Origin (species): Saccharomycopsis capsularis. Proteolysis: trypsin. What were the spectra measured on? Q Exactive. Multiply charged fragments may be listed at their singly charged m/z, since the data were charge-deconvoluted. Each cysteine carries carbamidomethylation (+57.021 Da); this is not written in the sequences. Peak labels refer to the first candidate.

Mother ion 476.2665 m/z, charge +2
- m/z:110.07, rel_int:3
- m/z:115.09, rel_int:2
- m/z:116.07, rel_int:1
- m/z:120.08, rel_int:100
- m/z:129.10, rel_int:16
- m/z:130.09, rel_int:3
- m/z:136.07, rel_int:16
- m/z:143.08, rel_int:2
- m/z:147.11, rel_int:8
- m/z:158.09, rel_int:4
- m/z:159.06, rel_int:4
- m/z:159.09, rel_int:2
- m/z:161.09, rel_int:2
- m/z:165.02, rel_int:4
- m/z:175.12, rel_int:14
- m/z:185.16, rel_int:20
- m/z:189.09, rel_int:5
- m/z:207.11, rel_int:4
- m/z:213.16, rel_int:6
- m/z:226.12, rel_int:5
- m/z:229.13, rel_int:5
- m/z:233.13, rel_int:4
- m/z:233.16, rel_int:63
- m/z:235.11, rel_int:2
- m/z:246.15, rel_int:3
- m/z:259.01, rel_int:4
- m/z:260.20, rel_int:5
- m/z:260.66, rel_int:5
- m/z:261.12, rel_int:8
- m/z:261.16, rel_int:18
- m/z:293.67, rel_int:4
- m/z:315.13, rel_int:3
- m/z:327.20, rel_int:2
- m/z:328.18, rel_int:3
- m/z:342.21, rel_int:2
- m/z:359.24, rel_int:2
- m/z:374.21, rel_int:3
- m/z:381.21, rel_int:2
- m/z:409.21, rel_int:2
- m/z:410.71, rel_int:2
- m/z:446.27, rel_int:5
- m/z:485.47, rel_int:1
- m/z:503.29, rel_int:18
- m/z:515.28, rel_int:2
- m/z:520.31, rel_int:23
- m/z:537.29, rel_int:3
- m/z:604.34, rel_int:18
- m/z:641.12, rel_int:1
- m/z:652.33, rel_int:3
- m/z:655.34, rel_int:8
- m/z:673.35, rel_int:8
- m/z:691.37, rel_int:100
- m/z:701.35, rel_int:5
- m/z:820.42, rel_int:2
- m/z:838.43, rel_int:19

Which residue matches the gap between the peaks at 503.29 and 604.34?
The match is threonine (T): gap 101.05, residue mass 101.05.

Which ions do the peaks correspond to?
y1 +R: 175.12
y2 +A: 246.15
y3 +I: 359.24
y4 +S: 446.27
y5 +G: 503.29
y6 +T: 604.34
y7 +S: 691.37
y8 +F: 838.43
b2 +LF: 261.16
y1-NH3: 158.09
y2-NH3: 229.13
y3-NH3: 342.21
y6-H2O++: 293.67
y7-H2O: 673.35
y8-H2O++: 410.71
a2: 233.16
ST-CO internal: 161.09
ST internal: 189.09
FS-CO internal: 207.11
FS internal: 235.11
imm. F: 120.08

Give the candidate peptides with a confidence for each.
- LFSTGSIAR (confidence 0.99)

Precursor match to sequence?
Referenced to the computed m/z of 476.2665, the error is -0.1 ppm.

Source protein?
TauD/TfdA-like domain-containing protein (DASC09_052840, A0AAV5QT99, Saccharomycopsis crataegensis), residues 54 to 62.

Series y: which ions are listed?
y1, y2, y3, y4, y5, y6, y7 and y8.